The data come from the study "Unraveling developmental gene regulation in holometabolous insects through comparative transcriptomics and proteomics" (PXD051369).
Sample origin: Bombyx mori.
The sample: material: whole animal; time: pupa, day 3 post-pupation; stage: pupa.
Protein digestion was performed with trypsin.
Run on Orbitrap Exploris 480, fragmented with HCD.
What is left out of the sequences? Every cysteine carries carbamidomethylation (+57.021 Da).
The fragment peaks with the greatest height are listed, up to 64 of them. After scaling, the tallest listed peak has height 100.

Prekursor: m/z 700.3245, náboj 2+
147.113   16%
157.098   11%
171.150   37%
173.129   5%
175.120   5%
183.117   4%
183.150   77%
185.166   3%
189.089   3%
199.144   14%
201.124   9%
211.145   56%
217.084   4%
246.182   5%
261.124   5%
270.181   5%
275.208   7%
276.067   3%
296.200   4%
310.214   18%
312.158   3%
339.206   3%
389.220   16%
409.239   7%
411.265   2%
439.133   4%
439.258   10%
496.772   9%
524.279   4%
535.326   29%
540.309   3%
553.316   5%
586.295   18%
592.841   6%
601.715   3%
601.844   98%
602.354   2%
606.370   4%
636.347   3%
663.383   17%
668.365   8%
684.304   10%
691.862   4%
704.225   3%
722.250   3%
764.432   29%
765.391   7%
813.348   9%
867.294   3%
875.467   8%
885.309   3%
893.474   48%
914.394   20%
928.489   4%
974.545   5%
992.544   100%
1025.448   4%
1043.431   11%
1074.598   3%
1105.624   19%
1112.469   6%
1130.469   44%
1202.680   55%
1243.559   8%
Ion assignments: y9 1130.469 | y7 914.394 | y1 147.113 | y8 1043.431 | b2 157.098 | y5 684.304 | y6 813.348 | y10 1243.559 | y9-H2O 1112.469 | y2 246.182 | b3 270.181 | y4 524.279 | b4-H2O 339.206
Top candidate: GVISETECDYVK (prob. 99%)
Chemical formula: C59H94N14O23S | Calculated mass: 1398.6337 Da | Precursor error: +0.5 ppm | Intensity explained: 16% | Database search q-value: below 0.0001 | Protein: Transferrin-like domain-containing protein (A0A8R2AJ17) | Position in protein: 512-523 | Organism: Bombyx mori
Likely interfering peptide: VVPIVETGAPYKK (2+), giving b2 199.144 | y2 275.208 | b3 296.200 | y4 535.326 | y6 663.383 | y7 764.432 | y8 893.474 | y9 992.544 | y10 1105.624 | y11 1202.680